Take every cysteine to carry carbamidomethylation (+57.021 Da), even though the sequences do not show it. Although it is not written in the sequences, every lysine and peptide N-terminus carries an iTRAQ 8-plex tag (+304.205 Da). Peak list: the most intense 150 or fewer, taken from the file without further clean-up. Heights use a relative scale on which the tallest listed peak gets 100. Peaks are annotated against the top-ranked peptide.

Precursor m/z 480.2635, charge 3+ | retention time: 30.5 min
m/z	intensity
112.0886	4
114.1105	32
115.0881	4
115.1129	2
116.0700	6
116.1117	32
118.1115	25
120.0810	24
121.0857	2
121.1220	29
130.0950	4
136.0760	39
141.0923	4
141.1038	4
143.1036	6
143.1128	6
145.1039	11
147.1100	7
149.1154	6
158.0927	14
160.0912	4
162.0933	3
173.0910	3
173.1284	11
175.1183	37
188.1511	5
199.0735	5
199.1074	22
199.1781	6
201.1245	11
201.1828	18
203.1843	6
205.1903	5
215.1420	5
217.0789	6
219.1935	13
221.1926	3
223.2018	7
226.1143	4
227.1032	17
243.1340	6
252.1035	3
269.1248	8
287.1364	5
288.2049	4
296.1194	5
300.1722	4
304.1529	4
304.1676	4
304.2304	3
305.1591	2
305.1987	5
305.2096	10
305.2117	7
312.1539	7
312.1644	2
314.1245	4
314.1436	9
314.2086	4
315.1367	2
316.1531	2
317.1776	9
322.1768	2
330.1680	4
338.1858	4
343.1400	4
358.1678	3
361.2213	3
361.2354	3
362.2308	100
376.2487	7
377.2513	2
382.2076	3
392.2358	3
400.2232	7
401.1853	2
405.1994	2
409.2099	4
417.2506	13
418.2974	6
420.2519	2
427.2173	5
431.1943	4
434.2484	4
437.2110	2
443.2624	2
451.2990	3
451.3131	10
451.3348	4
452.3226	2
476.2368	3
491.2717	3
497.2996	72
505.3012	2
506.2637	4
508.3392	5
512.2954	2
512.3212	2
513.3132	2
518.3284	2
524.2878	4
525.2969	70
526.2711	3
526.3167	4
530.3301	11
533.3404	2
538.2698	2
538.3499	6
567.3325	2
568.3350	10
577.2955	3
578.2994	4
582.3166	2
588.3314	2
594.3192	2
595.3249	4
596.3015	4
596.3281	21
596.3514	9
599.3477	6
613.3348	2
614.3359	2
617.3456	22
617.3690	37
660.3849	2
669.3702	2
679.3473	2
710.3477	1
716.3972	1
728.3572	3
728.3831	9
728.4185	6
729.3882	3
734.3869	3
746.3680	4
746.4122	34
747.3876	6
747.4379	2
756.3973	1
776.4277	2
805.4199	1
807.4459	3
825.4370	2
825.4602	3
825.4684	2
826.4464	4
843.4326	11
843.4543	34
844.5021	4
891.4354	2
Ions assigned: b(1)+ = 362.23; a(2)+ = 497.30; b(2)+ = 525.30; imm Y = 136.08; y(5)+ = 617.37; y(1)+ = 175.12; y(6)+ = 746.41; y(7)+ = 843.45; reporter ion = 114.11; reporter ion = 116.11; reporter ion = 121.12; reporter ion = 118.11; internal-PE-CO = 199.11; b(3)+ = 596.33; internal-PE = 227.10; y(1)-NH3+ = 158.09; y(3)+ = 417.25; internal-SL = 201.12; internal-SL-CO = 173.13; y(4)+ = 530.33; a(3)+ = 568.34; y(6)-H2O+ = 728.38; internal-ESL-H2O = 312.15; y(3)-NH3+ = 400.22; tag ion = 305.21; y(5)-H2O+ = 599.35; internal-LE = 243.13; internal-PESL = 427.22; y(2)-NH3+ = 287.14; y(7)-NH3+ = 826.45; internal-ESL = 330.17; internal-SLL = 314.21; y(2)+ = 304.17; y(7)-H2O+ = 825.46; y(6)-H2O+ iso1 = 729.39; y(4)-NH3+ = 513.31; y(4)-H2O+ = 512.32; reporter ion = 115.11; b(6)-H2O+ = 891.44
ID: GYAPESLLER [very high]
Modifications: only the fixed ones
Mass error: -5.8 ppm
Protein: Pseudouridine synthase I TruA alpha/beta domain-containing protein (PUS1, A0ABI7ZRD6)
Location: 327-336
Protein's organism: Felis catus
Order not shown by the fragments: none

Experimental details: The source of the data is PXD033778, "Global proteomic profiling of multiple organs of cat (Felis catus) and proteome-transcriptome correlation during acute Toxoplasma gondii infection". The sample was taken from Felis catus. Sample conditions: time: 7 days post-infection. Proteins were proteolysed with trypsin. The measurements were made on TripleTOF 5600.